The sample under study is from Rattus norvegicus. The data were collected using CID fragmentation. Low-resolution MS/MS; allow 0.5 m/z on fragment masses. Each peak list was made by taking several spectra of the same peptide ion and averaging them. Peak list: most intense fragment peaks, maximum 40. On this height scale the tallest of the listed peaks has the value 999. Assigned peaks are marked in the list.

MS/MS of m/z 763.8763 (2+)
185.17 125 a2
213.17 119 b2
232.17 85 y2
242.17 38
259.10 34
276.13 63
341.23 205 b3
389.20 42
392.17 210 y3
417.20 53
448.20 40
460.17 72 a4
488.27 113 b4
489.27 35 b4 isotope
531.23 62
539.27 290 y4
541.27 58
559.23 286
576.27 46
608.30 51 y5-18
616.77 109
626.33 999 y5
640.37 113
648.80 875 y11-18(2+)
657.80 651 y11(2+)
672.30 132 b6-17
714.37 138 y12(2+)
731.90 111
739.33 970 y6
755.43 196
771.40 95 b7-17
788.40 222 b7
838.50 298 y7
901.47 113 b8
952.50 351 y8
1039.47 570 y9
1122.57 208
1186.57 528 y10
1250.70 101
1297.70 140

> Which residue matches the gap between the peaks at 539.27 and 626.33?
A residue mass of 87.03, that of serine (S), matches the observed gap of 87.06.

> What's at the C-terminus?
Arginine, R.

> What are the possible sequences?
{"VIQM[Oxidation]SNVLSFC[Carbamidomethyl]GR": 0.99}

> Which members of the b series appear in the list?
b2, b3, b4, b7 and b8.

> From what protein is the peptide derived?
Long-chain fatty acid transport protein 5 (Slc27a5, Q9ES38), residues 312 to 324.